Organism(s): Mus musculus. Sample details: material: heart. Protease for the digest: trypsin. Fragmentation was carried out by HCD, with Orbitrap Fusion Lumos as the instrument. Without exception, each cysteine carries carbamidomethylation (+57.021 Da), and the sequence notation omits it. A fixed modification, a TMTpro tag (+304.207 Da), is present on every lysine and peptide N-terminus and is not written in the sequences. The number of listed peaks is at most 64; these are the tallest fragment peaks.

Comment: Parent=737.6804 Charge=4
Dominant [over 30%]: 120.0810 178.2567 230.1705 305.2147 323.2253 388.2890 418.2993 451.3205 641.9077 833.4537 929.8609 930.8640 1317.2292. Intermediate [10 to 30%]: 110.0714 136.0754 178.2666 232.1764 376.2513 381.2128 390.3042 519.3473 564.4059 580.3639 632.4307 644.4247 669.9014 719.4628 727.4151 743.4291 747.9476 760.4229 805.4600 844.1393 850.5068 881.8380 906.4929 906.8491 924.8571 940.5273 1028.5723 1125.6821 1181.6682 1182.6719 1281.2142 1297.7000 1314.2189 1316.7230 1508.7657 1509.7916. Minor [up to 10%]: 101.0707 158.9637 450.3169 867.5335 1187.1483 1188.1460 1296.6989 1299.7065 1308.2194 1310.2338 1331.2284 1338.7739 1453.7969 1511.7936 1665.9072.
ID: LTLSMKPDDKYYEK
Certainty: 99%
Modified residues: only the fixed ones
Molecular formula: C110[13C]28H223N21[15N]8O37S
Matched intensity: 37%
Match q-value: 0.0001
Taxon: Mus musculus
Observed mass: 2946.692 Da
Residues the ladder does not order: P7-D8
Peak labels:
136.0754  immonium Y
305.2147  whole tag
390.3042  a1
418.2993  b1
451.3205  y1
519.3473  b2
580.3639  y2
632.4307  b3
641.9077  b6^2+
669.9014  y5^2+
719.4628  b4
727.4151  y6^2+
743.4291  y3
747.9476  b8^2+
760.4229  internal KPDD
805.4600  b9^2+
833.4537  y8^2+
844.1393  y13^3+
850.5068  b5
906.4929  y4
1665.9072  y8